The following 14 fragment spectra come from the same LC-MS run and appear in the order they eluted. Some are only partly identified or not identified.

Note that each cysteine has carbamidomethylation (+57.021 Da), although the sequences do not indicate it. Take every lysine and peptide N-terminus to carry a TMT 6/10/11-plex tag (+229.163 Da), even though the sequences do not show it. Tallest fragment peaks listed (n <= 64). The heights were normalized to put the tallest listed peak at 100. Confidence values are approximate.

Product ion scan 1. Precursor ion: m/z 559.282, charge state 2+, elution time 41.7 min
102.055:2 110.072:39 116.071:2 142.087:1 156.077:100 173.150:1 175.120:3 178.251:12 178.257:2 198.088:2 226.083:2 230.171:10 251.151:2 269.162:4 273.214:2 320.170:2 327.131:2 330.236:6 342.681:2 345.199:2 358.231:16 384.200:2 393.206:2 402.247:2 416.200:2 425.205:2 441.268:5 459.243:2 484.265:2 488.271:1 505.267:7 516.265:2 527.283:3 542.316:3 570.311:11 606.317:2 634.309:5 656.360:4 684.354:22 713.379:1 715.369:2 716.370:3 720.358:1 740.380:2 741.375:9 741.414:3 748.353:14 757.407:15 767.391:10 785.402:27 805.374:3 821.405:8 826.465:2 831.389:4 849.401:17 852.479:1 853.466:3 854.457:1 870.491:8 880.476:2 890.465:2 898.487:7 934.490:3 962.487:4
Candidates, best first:
#1 QM(+15.99)ENTIH	secure
Chemical formula: C43[13C]4H77N12[15N]O16S | Calculated mass: 1116.5436 Da | Peptide ends: one end was not made by the enzyme
Identified fragments:
| m/z | ion |
|---|---|
| 156.08 | y1 |
| 269.16 | y2 |
| 358.23 | b1 |
| 505.27 | b2 |
| 634.31 | b3 |
| 748.35 | b4 |
| 849.40 | b5 |
| 962.49 | b6 |
| 251.15 | y2-H2O |
| 441.27 | b2-CH4SO |
| 570.31 | b3-CH4SO |
| 684.35 | b4-CH4SO |
| 785.40 | b5-CH4SO |
| 831.39 | b5-H2O |
| 898.49 | b6-CH4SO |
| 330.24 | a1 |
| 606.32 | a3 |
| 720.36 | a4 |
| 821.41 | a5 |
| 934.49 | a6 |
| 527.28 | parent-CH4SO++ |
| 102.06 | imm. E |
| 110.07 | imm. H |
| 230.17 | cleaved tag |

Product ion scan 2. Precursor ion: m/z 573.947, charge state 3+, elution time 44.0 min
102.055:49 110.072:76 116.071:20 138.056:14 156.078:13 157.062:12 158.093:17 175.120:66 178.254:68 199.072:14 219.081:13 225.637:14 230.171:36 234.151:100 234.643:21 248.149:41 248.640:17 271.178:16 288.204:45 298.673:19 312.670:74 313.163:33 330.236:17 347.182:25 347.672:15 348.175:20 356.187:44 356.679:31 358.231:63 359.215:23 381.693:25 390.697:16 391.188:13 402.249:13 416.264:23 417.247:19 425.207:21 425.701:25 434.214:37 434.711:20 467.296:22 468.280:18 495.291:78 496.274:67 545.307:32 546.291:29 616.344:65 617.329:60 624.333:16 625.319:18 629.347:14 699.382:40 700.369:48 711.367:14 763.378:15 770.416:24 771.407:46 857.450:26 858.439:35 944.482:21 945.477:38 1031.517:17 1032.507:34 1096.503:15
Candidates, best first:
#1 QHESSSAM(+15.99)AEQ(+0.98)LR	favoured
Identified fragments:
| m/z | ion |
|---|---|
| 175.12 | y1 |
| 288.20 | y2 |
| 417.25 | y3 |
| 546.29 | y4 |
| 617.33 | y5 |
| 1096.50 | y10 |
| 358.23 | b1 |
| 495.29 | b2 |
| 248.15 | b2++ |
| 624.33 | b3 |
| 312.67 | b3++ |
| 711.37 | b4 |
| 356.19 | b4++ |
| 158.09 | y1-NH3 |
| 271.18 | y2-NH3 |
| 700.37 | y6-CH4SO |
| 771.41 | y7-CH4SO |
| 858.44 | y8-CH4SO |
| 1032.51 | y10-CH4SO |
| 347.18 | b4-H2O++ |
| 347.67 | b4-NH3++ |
| 390.70 | b5-H2O++ |
| 391.19 | b5-NH3++ |
| 434.21 | b6-H2O++ |
| 434.71 | b6-NH3++ |
| 330.24 | a1 |
| 467.30 | a2 |
| 219.08 | int AM(+15.99) |
| 102.06 | imm. E |
| 110.07 | imm. H |
| 230.17 | cleaved tag |

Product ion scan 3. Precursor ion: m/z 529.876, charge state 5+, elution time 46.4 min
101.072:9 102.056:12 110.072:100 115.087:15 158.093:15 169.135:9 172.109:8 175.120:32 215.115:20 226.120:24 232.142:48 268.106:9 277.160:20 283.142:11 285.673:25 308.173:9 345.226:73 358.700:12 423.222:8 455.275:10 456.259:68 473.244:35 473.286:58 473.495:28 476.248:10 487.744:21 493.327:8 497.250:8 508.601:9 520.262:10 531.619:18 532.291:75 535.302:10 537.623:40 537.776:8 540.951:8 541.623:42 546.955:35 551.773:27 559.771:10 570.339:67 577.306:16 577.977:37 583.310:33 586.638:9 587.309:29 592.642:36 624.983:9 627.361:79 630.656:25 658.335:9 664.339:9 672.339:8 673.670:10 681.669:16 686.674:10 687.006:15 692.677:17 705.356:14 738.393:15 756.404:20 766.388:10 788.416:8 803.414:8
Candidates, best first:
#1 TNRDEEQPARPVH(+15.99)NEGPQIGR	outside chance
#2 TNRDEEQPARP(+15.99)VHNEGPQIGR	outside chance
#3 TNRDEEQP(+15.99)ARPVHNEGPQIGR	outside chance
The site of the modification is ambiguous.
Identified fragments (top candidate):
| m/z | ion |
|---|---|
| 175.12 | y1 |
| 232.14 | y2 |
| 345.23 | y3 |
| 473.29 | y4 |
| 570.34 | y5 |
| 285.67 | y5++ |
| 627.36 | y6 |
| 756.40 | y7 |
| 358.70 | b4++ |
| 423.22 | b5++ |
| 487.74 | b6++ |
| 551.77 | b7++ |
| 476.25 | b10+++ |
| 508.60 | b11+++ |
| 541.62 | b12+++ |
| 592.64 | b13+++ |
| 630.66 | b14+++ |
| 673.67 | b15+++ |
| 692.68 | b16+++ |
| 158.09 | y1-NH3 |
| 215.12 | y2-NH3 |
| 455.28 | y4-H2O |
| 456.26 | y4-NH3 |
| 277.16 | y5-NH3++ |
| 738.39 | y7-H2O |
| 705.36 | b10-NH3++ |
| 803.41 | b12-NH3++ |
| 226.12 | int QP |
| 268.11 | int H(+15.99)N |
| 283.14 | int GPQ |
| 101.07 | imm. Q |
| 102.06 | imm. E |
| 110.07 | imm. H |

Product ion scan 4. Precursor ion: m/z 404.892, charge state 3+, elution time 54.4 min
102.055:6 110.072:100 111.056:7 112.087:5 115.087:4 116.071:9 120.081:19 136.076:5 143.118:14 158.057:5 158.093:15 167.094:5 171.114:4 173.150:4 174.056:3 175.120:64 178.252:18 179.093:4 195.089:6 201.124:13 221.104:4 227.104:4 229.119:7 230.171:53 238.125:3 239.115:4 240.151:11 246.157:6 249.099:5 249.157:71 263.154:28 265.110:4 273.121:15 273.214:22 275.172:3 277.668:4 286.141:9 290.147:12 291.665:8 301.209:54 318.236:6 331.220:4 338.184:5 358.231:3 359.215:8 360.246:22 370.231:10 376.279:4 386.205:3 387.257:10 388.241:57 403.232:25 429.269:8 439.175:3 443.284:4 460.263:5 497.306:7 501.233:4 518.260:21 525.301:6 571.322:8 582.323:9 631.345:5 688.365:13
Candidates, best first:
#1 ASHGIN(+0.98)LDR	secure
Chemical formula: C48[13C]4H86N15[15N]O17 | Calculated mass: 1211.6461 Da
Identified fragments:
| m/z | ion |
|---|---|
| 175.12 | y1 |
| 290.15 | y2 |
| 403.23 | y3 |
| 518.26 | y4 |
| 631.35 | y5 |
| 688.37 | y6 |
| 301.21 | b1 |
| 388.24 | b2 |
| 525.30 | b3 |
| 263.15 | b3++ |
| 582.32 | b4 |
| 291.67 | b4++ |
| 158.09 | y1-NH3 |
| 273.12 | y2-NH3 |
| 386.21 | y3-NH3 |
| 501.23 | y4-NH3 |
| 370.23 | b2-H2O |
| 273.21 | a1 |
| 360.25 | a2 |
| 497.31 | a3 |
| 143.12 | int GI-CO |
| 167.09 | int HG-CO |
| 171.11 | int GI |
| 195.09 | int HG |
| 201.12 | int IN(+0.98)-CO |
| 229.12 | int IN(+0.98) |
| 286.14 | int GIN(+0.98) |
| 110.07 | imm. H |
| 112.09 | imm. R-NH3 |
| 230.17 | cleaved tag |

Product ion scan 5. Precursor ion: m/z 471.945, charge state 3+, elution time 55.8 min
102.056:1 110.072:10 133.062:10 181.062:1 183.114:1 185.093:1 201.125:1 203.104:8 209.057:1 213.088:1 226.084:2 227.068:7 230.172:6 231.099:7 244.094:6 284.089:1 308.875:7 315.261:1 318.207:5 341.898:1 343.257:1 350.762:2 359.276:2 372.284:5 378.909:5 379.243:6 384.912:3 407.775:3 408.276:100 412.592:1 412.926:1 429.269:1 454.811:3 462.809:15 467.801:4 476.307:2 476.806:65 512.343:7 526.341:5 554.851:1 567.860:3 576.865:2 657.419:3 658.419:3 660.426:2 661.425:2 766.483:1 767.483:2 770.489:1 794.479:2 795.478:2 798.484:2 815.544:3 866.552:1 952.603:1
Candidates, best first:
#1 IKDHVTEN	secure
Chemical formula: C56[13C]8H106N14[15N]2O19 | Calculated mass: 1412.8029 Da | Peptide ends: one end was not made by the enzyme
Identified fragments:
| m/z | ion |
|---|---|
| 133.06 | y1 |
| 343.26 | b1 |
| 350.76 | b2++ |
| 815.54 | b3 |
| 408.28 | b3++ |
| 952.60 | b4 |
| 476.81 | b4++ |
| 526.34 | b5++ |
| 576.87 | b6++ |
| 244.09 | y2-H2O |
| 467.80 | b4-H2O++ |
| 567.86 | b6-H2O++ |
| 315.26 | a1 |
| 183.11 | int VT-H2O |
| 201.13 | int VT |
| 203.10 | int TE-CO |
| 213.09 | int TE-H2O |
| 231.10 | int TE |
| 102.06 | imm. E |
| 110.07 | imm. H |
| 230.17 | cleaved tag |

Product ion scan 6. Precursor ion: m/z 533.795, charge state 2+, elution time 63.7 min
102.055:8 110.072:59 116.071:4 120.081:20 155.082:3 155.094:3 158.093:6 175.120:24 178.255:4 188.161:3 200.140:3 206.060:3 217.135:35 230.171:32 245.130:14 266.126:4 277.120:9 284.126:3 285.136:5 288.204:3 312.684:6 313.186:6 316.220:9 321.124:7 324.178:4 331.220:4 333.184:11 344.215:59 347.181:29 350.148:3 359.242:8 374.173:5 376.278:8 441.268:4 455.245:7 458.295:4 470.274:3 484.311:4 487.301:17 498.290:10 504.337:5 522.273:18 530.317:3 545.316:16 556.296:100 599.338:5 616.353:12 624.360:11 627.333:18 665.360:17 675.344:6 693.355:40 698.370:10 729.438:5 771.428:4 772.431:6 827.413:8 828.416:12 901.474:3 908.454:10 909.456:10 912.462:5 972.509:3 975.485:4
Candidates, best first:
#1 TVDALM(+31.99)R	uncertain
Identified fragments:
| m/z | ion |
|---|---|
| 175.12 | y1 |
| 522.27 | y4 |
| 331.22 | b1 |
| 545.32 | b3 |
| 616.35 | b4 |
| 729.44 | b5 |
| 158.09 | y1-NH3 |
| 321.12 | y2-NH3 |
| 230.17 | cleaved tag |

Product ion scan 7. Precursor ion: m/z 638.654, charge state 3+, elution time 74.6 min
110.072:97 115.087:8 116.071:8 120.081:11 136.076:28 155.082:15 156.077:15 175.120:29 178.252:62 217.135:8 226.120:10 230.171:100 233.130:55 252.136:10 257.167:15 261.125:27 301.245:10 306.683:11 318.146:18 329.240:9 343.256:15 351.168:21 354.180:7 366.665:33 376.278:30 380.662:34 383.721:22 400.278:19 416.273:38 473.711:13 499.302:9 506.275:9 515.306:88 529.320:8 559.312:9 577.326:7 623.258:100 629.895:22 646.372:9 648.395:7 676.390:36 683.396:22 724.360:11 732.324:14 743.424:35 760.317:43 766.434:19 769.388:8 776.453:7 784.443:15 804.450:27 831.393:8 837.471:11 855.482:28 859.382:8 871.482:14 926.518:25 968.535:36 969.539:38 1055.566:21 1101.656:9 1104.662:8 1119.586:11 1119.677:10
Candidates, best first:
#1 DM(+31.99)DHVSPGAPFGPGIR	probable
Chemical formula: C80[13C]4H129N22[15N]O26S | Calculated mass: 1912.9304 Da
Identified fragments:
| m/z | ion |
|---|---|
| 175.12 | y1 |
| 499.30 | y5 |
| 646.37 | y6 |
| 743.42 | y7 |
| 871.48 | y9 |
| 968.54 | y10 |
| 1055.57 | y11 |
| 623.26 | b3 |
| 760.32 | b4 |
| 380.66 | b4++ |
| 859.38 | b5 |
| 473.71 | b6++ |
| 732.32 | a4 |
| 831.39 | a5 |
| 226.12 | int PGA |
| 110.07 | imm. H |
| 120.08 | imm. F |
| 230.17 | cleaved tag |
| 969.54 | y10 iso1 |

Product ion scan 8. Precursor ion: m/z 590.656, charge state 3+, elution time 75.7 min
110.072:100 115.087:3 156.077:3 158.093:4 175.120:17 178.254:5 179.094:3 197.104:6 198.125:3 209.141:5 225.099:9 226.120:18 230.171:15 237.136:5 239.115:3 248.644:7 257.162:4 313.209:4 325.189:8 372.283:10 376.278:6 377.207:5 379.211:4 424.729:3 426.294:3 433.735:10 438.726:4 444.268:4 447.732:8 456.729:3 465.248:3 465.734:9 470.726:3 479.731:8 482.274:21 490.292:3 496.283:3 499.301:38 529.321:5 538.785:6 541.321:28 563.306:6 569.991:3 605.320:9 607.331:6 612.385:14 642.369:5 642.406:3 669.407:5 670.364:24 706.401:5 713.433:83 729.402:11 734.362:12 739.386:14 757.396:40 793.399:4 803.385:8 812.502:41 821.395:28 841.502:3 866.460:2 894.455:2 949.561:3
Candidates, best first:
#1 M(+15.99)IDESHVTLPQVR	secure
Chemical formula: C73[13C]4H129N20[15N]O24S | Calculated mass: 1768.9345 Da | Peptide ends: one end was not made by the enzyme
Identified fragments:
| m/z | ion |
|---|---|
| 175.12 | y1 |
| 499.30 | y4 |
| 612.39 | y5 |
| 713.43 | y6 |
| 812.50 | y7 |
| 949.56 | y8 |
| 377.21 | b1 |
| 490.29 | b2 |
| 605.32 | b3 |
| 734.36 | b4 |
| 821.40 | b5 |
| 479.73 | b6++ |
| 158.09 | y1-NH3 |
| 257.16 | y2-NH3 |
| 482.27 | y4-NH3 |
| 426.29 | b2-CH4SO |
| 541.32 | b3-CH4SO |
| 670.36 | b4-CH4SO |
| 757.40 | b5-CH4SO |
| 803.39 | b5-H2O |
| 894.46 | b6-CH4SO |
| 470.73 | b6-H2O++ |
| 793.40 | a5 |
| 197.10 | int SH-CO |
| 198.13 | int PQ-CO |
| 209.14 | int HV-CO |
| 225.10 | int SH |
| 226.12 | int PQ |
| 237.14 | int HV |
| 325.19 | int PQV |
| 110.07 | imm. H |
| 230.17 | cleaved tag |

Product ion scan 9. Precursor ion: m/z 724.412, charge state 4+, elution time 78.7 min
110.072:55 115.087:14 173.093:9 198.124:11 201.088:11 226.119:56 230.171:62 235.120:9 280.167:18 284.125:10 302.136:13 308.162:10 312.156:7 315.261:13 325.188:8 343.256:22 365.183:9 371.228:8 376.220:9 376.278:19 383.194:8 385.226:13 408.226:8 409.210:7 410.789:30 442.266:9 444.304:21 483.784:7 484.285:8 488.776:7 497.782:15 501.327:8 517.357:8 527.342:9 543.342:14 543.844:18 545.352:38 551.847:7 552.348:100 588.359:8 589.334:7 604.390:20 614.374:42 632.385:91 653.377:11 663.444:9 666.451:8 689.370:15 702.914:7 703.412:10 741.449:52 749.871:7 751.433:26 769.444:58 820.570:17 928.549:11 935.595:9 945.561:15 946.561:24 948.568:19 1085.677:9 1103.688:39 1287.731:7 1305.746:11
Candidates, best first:
#1 LTTSHPQ(-17.03)VTAELVSDPADSKK	outside chance
Identified fragments:
| m/z | ion |
|---|---|
| 376.28 | y1 |
| 820.57 | y3 |
| 410.79 | y3++ |
| 935.60 | y4 |
| 1103.69 | y6 |
| 552.35 | y6++ |
| 1305.75 | y8 |
| 653.38 | y8++ |
| 702.91 | y9++ |
| 343.26 | b1 |
| 444.30 | b2 |
| 545.35 | b3 |
| 632.39 | b4 |
| 769.44 | b5 |
| 385.23 | b5++ |
| 689.37 | b11++ |
| 1085.68 | y6-H2O |
| 543.34 | y6-H2O++ |
| 1287.73 | y8-H2O |
| 527.34 | b3-H2O |
| 614.37 | b4-H2O |
| 751.43 | b5-H2O |
| 376.22 | b5-H2O++ |
| 315.26 | a1 |
| 517.36 | a3 |
| 604.39 | a4 |
| 741.45 | a5 |
| 173.09 | int TA |
| 201.09 | int AE |
| 235.12 | int HP |
| 284.13 | int DPA |
| 302.14 | int TAE |
| 308.16 | int PQ(-17.03)V |
| 312.16 | int Q(-17.03)VT |
| 383.19 | int Q(-17.03)VTA |
| 409.21 | int PQ(-17.03)VT |
| 110.07 | imm. H |
| 230.17 | cleaved tag |
| 543.84 | y6-H2O++ iso1 |
| 703.41 | y9++ iso1 |

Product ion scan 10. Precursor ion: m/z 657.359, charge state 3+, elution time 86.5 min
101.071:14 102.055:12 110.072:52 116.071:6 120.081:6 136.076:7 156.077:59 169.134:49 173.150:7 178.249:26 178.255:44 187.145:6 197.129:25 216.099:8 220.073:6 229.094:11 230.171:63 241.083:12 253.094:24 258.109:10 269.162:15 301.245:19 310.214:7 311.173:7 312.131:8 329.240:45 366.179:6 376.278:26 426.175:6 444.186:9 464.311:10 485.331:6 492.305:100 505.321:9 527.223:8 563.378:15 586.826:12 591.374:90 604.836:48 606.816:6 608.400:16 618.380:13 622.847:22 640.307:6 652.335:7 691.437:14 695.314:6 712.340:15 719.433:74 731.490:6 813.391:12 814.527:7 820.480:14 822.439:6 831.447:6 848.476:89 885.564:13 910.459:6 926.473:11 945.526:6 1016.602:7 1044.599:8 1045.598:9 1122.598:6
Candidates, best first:
#1 VYVQEPVLTNNNTIH	secure
Chemical formula: C85[13C]4H141N22[15N]O27 | Calculated mass: 1969.0472 Da | Peptide ends: one end was not made by the enzyme
Identified fragments:
| m/z | ion |
|---|---|
| 156.08 | y1 |
| 269.16 | y2 |
| 712.34 | y6 |
| 813.39 | y7 |
| 926.47 | y8 |
| 1122.60 | y10 |
| 329.24 | b1 |
| 492.31 | b2 |
| 591.37 | b3 |
| 719.43 | b4 |
| 848.48 | b5 |
| 945.53 | b6 |
| 1044.60 | b7 |
| 695.31 | y6-NH3 |
| 831.45 | b5-NH3 |
| 301.25 | a1 |
| 464.31 | a2 |
| 563.38 | a3 |
| 691.44 | a4 |
| 820.48 | a5 |
| 1016.60 | a7 |
| 169.13 | int PV-CO |
| 197.13 | int PV |
| 216.10 | int TN |
| 229.09 | int NN |
| 258.11 | int QE |
| 310.21 | int PVL |
| 444.19 | int TNNN |
| 101.07 | imm. Q |
| 102.06 | imm. E |
| 110.07 | imm. H |
| 136.08 | imm. Y |
| 230.17 | cleaved tag |
| 1045.60 | b7 iso1 |

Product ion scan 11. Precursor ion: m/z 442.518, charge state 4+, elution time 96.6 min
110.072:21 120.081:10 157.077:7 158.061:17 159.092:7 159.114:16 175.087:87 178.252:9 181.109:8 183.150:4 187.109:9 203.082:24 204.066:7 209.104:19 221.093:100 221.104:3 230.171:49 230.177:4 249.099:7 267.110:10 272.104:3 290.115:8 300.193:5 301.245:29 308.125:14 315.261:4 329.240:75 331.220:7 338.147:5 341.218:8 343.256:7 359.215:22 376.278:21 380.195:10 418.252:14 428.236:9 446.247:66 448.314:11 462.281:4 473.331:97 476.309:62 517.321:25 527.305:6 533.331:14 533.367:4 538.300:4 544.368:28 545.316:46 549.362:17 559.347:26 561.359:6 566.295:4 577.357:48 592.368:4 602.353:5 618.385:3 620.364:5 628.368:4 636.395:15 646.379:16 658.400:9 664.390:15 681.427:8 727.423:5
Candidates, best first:
#1 ESVLSVLEHAPK	probable
Chemical formula: C74[13C]8H137N17[15N]2O23 | Calculated mass: 1766.0344 Da
Identified fragments:
| m/z | ion |
|---|---|
| 376.28 | y1 |
| 473.33 | y2 |
| 544.37 | y3 |
| 681.43 | y4 |
| 341.22 | y4++ |
| 462.28 | y6++ |
| 359.22 | b1 |
| 446.25 | b2 |
| 545.32 | b3 |
| 658.40 | b4 |
| 428.24 | b2-H2O |
| 527.31 | b3-H2O |
| 727.42 | b5-H2O |
| 331.22 | a1 |
| 418.25 | a2 |
| 517.32 | a3 |
| 300.19 | int SVL |
| 338.15 | int EHA |
| 380.20 | int LEH |
| 110.07 | imm. H |
| 230.17 | cleaved tag |

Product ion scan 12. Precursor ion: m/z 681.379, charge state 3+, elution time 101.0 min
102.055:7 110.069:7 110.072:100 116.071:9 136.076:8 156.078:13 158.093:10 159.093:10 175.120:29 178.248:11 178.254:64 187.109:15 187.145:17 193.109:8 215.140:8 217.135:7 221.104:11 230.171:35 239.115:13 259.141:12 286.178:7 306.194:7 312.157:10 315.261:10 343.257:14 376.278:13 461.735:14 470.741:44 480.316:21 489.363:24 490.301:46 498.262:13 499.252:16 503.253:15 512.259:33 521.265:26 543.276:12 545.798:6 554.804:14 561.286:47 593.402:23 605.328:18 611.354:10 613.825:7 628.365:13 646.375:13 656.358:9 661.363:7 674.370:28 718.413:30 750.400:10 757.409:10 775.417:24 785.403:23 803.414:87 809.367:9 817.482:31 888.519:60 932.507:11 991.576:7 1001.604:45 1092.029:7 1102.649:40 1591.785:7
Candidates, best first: no reliable match

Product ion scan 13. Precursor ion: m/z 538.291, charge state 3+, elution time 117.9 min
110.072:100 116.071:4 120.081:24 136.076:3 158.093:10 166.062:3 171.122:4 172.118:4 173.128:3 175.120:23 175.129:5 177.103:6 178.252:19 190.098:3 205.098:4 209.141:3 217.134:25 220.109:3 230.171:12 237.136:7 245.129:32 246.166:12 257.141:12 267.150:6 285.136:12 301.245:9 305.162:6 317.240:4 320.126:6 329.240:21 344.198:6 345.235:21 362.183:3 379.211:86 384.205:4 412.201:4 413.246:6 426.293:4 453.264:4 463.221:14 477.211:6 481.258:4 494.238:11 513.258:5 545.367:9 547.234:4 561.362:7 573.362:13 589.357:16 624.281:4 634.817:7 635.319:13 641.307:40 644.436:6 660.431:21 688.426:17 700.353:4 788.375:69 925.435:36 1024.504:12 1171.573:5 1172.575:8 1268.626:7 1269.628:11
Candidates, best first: unidentified

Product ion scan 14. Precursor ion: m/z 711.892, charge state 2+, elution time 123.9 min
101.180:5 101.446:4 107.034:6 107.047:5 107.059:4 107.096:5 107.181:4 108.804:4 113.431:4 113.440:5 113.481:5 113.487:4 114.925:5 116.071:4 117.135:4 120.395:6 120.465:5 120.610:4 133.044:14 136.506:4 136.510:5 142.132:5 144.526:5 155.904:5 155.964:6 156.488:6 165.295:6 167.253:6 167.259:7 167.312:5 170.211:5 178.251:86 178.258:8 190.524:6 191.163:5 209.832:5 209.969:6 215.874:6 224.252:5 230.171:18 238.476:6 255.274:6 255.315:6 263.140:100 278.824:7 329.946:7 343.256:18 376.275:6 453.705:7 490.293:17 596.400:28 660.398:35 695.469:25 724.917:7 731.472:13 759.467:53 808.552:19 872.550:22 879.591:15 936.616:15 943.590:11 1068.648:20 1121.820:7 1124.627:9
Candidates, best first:
#1 LM(+15.99)LGVLAGCPF	secure
Chemical formula: C62[13C]4H108N13[15N]O16S2 | Calculated mass: 1421.7614 Da | Peptide ends: one end was not made by the enzyme
Identified fragments:
| m/z | ion |
|---|---|
| 263.14 | y2 |
| 343.26 | b1 |
| 490.29 | b2 |
| 660.40 | b4 |
| 759.47 | b5 |
| 872.55 | b6 |
| 943.59 | b7 |
| 596.40 | b4-CH4SO |
| 695.47 | b5-CH4SO |
| 808.55 | b6-CH4SO |
| 879.59 | b7-CH4SO |
| 936.62 | b8-CH4SO |
| 731.47 | a5 |
| 133.04 | imm. C(cam) |
| 230.17 | cleaved tag |

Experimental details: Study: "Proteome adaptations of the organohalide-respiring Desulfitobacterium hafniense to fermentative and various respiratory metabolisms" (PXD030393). The sample material stems from Desulfitobacterium hafniense DCB-2. Sample details: strain: DCB-2; material: cells; extract: OFF-Gel peptide fraction; fraction: 05. The peptides come from proteins digested with trypsin. Fragmentation was carried out by HCD, with Orbitrap Fusion Lumos as the instrument.